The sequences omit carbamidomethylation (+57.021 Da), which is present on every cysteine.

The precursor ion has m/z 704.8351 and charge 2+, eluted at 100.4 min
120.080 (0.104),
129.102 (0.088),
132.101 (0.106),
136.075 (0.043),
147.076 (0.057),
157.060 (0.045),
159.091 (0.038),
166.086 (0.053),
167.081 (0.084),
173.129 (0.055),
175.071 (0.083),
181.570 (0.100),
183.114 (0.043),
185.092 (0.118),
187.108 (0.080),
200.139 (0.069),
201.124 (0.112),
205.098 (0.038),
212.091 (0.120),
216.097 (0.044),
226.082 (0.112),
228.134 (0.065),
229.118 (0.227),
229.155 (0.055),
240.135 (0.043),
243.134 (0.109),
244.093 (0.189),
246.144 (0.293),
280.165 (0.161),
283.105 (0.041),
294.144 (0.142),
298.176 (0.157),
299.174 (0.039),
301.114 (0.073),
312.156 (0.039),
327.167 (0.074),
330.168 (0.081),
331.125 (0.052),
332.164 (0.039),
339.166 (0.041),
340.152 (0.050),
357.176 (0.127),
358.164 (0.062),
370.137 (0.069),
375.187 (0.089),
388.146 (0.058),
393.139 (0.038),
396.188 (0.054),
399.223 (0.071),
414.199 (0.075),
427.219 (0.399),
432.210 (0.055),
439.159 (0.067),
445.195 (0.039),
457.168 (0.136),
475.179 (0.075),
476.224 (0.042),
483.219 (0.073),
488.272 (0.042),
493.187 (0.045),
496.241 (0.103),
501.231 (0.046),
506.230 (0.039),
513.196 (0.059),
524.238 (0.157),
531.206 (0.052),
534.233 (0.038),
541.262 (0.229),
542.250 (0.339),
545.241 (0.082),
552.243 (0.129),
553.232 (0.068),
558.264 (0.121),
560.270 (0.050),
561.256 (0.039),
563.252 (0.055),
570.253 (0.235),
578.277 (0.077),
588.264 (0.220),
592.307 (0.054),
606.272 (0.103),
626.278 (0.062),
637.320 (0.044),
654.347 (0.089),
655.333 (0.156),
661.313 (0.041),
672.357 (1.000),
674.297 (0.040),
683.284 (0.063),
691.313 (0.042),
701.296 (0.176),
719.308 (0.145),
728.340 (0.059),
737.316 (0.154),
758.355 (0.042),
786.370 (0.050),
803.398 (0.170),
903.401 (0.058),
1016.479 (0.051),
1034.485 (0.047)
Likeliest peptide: SSSSGSLMPSLENL (very strong, 99%)
Modifications: none
Theoretical neutral mass: 1407.6552 Da
Precursor mass error: +0.3 ppm
Share of listed intensity explained: 51%
Species: Homo sapiens
Peaks accounted for: 132.101 is y1 | 147.076 is a2 | 157.060 is b2-H2O | 175.071 is b2 | 228.134 is y2-H2O | 229.118 is y2-NH3 | 244.093 is b3-H2O | 246.144 is y2 | 280.165 is int PSL-H2O | 298.176 is int PSL | 312.156 is int SLE-H2O | 330.168 is int SLE | 331.125 is b4-H2O | 332.164 is int SLM | 357.176 is y3-H2O | 358.164 is y3-NH3 | 375.187 is y3 | 388.146 is b5-H2O | 427.219 is int PSLE | 475.179 is b6-H2O | 488.272 is y4 | 493.187 is b6 | 541.262 is int PSLEN | 578.277 is a7 | 588.264 is b7-H2O | 606.272 is b7 | 654.347 is y6-H2O | 655.333 is y6-NH3 | 672.357 is y6 | 719.308 is b8-H2O | 737.316 is b8 | 786.370 is y7-NH3 | 803.398 is y7 | 903.401 is b10-H2O | 1016.479 is b11-H2O | 1034.485 is b11

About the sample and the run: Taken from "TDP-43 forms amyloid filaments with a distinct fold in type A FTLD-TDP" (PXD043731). The sample is from Homo sapiens. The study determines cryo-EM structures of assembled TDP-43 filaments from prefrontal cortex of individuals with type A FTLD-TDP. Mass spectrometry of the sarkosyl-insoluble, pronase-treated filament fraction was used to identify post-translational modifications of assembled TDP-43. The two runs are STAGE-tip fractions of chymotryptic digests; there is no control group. Cleavage enzyme: chymotrypsin. Precursors were fragmented using HCD; instrument: Orbitrap Eclipse.